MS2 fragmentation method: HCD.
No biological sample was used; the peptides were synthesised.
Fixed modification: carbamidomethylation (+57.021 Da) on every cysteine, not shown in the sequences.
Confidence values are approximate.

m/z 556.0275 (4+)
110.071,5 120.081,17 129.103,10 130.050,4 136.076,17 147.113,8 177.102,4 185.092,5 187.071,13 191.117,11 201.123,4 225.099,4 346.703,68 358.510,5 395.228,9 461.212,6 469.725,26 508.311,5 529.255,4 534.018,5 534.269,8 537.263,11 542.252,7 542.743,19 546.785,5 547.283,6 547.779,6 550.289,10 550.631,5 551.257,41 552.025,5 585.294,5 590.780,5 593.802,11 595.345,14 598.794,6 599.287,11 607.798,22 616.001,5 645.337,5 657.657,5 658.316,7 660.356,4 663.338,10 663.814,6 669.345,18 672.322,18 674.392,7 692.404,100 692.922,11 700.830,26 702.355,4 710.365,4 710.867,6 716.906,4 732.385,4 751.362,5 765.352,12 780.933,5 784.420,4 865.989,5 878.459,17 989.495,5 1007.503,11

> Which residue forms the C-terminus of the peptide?
The residue is lysine (K).

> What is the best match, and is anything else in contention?
HSKQSQQNYLEGEPSIFTK, very strong, 99%

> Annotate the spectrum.
- 147.113: y1
- 395.228: y3
- 508.311: y4
- 595.345: y5
- 692.404: y6
- 346.703: y6²⁺
- 878.459: y8
- 1007.503: y9
- 225.099: b2
- 177.102: b3²⁺
- 469.725: b8²⁺
- 551.257: b9²⁺
- 607.798: b10²⁺
- 672.322: b11²⁺
- 700.830: b12²⁺
- 765.352: b13²⁺
- 129.103: y1-H2O
- 674.392: y6-H2O
- 989.495: y9-H2O
- 461.212: b8-NH3²⁺
- 542.252: b9-H2O²⁺
- 542.743: b9-NH3²⁺
- 598.794: b10-H2O²⁺
- 599.287: b10-NH3²⁺
- 185.092: internal PS
- 187.071: internal EG
- 201.123: internal SI
- 110.071: imm(H)
- 120.081: imm(F)
- 136.076: imm(Y)